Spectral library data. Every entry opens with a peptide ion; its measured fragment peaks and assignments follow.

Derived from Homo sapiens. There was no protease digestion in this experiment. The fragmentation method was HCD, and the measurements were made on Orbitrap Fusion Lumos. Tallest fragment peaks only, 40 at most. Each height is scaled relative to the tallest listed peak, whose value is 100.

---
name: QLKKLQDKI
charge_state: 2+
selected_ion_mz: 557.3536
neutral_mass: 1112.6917
mzs: [110.07, 129.10, 136.08, 178.22, 196.14, 197.13, 214.15, 224.14, 226.12, 242.15, 244.13, 260.20, 375.22, 419.27, 474.29, 474.78, 482.80, 483.30, 485.27, 491.76, 491.81, 500.81, 503.28, 539.34, 539.84, 548.35, 548.84, 613.37, 615.31, 616.37, 691.36, 693.85, 713.33, 722.45, 724.44, 744.46, 836.50, 837.48, 854.41, 872.56]
intensities: [4, 33, 3, 4, 4, 4, 5, 5, 4, 6, 6, 11, 4, 3, 5, 4, 26, 33, 3, 6, 16, 5, 4, 6, 12, 81, 100, 7, 3, 5, 6, 3, 4, 3, 4, 8, 7, 9, 4, 17]
ann: [null, null, null, null, null, null, "a(2)", "b(2)-H2O", null, "b(2)", "int(DK)", "y(2)", "y(3)", null, null, null, "b(8)-H2O++", "b(8)-NH3++", "y(4)-H2O", null, "b(8)++", null, "y(4)", null, null, "precursor-H2O++", "precursor-NH3++", null, null, "y(5)", null, null, null, "b(6)-NH3", null, "y(6)", "b(7)-H2O", "b(7)-NH3", null, "y(7)"]
Confidence: almost certain

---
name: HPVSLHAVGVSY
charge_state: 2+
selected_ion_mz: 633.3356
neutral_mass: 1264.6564
mzs: [110.07, 120.08, 129.10, 136.08, 155.08, 182.08, 187.11, 235.12, 269.11, 327.18, 336.18, 362.70, 371.70, 381.22, 407.24, 412.23, 421.24, 440.74, 449.75, 476.28, 485.29, 499.28, 508.29, 524.79, 533.79, 534.30, 542.80, 605.34, 624.33, 671.36, 704.41, 742.40, 761.43, 823.46, 841.47, 860.50, 880.48, 898.49, 997.56, 1128.60]
intensities: [38, 6, 15, 8, 6, 16, 7, 21, 38, 8, 67, 12, 69, 8, 11, 7, 26, 28, 100, 8, 19, 12, 7, 8, 20, 24, 8, 10, 10, 10, 11, 16, 12, 7, 8, 16, 8, 11, 9, 15]
ann: ["immonium H", null, null, "immonium Y", null, "y(1)", "int(VS)", "b(2)", "y(2)", "b(6)-H2O++", "b(6)++", "b(7)-H2O++", "b(7)++", null, null, "b(8)-H2O++", "b(8)++", "b(9)-H2O++", "b(9)++", null, null, "b(10)++", null, null, "b(11)-H2O++", "b(5)", "b(11)++", "int(PVSLHA)", "precursor-H2O++", "b(6)", null, "b(7)", null, "b(8)-H2O", "b(8)", null, "b(9)-H2O", "b(9)", "b(10)", "y(11)"]
Confidence: almost certain

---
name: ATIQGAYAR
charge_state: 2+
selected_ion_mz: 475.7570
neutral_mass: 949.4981
mzs: [110.07, 127.09, 129.10, 131.12, 136.08, 145.10, 155.08, 173.09, 175.12, 187.14, 197.13, 201.09, 215.14, 225.12, 242.15, 246.16, 253.09, 268.17, 289.67, 303.20, 324.17, 333.17, 389.71, 392.19, 393.68, 409.22, 480.26, 493.25, 537.28, 582.31, 606.34, 647.33, 648.31, 665.34, 696.33, 697.33, 734.39, 778.42, 811.36, 812.36]
intensities: [17, 3, 5, 4, 5, 11, 5, 13, 6, 10, 3, 5, 3, 3, 13, 7, 3, 17, 3, 3, 13, 5, 4, 3, 5, 8, 9, 3, 100, 5, 6, 5, 25, 93, 3, 7, 4, 35, 3, 15]
ann: [null, null, null, null, "immonium Y", "a(2)", "b(2)-H2O", "b(2)", "y(1)", "int(TI-CO)", "int(TI-H2O)", null, "int(TI)", null, "int(IQ)", "y(2)", null, "b(3)-H2O", null, null, null, "y(6)++", "y(7)++", "y(3)-NH3", null, "y(3)", "y(4)", null, "y(5)", null, null, null, "y(6)-NH3", "y(6)", null, null, null, "y(7)", null, null]
Confidence: almost certain

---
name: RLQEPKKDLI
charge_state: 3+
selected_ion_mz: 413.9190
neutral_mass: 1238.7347
mzs: [110.07, 112.09, 120.08, 129.10, 132.07, 132.10, 136.08, 156.08, 157.11, 171.08, 173.13, 185.16, 188.07, 189.09, 201.12, 226.12, 229.12, 270.19, 314.20, 334.23, 353.18, 357.23, 360.89, 377.84, 396.19, 398.25, 398.92, 399.19, 426.23, 431.77, 454.23, 498.29, 499.30, 527.29, 540.83, 543.33, 548.29, 554.83, 563.83, 752.44]
intensities: [38, 12, 26, 100, 19, 35, 48, 40, 12, 16, 14, 14, 16, 22, 13, 13, 48, 17, 20, 12, 64, 13, 29, 14, 15, 20, 25, 28, 23, 13, 50, 40, 26, 51, 21, 25, 13, 21, 15, 19]
ann: [null, "immonium R-NH3", null, null, null, "y(1)", null, null, null, null, null, null, null, null, null, null, null, "b(2)", null, null, null, "y(6)++", null, null, null, "b(3)", null, null, null, "b(7)-H2O++", null, "b(8)++", "a(4)", "b(4)", null, null, null, "b(9)++", null, "b(6)"]
Confidence: almost certain